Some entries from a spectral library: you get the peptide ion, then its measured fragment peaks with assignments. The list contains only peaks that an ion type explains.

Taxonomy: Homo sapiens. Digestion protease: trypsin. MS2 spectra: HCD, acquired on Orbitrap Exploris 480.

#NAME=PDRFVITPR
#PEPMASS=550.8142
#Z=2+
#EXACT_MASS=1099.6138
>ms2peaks
120.081(100) = imm F
175.119(72) = y1
185.091(20) = a2
213.087(25) = b2
255.144(33) = y2-NH3
369.185(15) = b3
444.773(85) = y7^2
542.303(32) = precursor-NH3^2
615.320(17) = b5
732.442(28) = y6
829.455(21) = b7
986.540(24) = y8-NH3
Chance of being right: 99%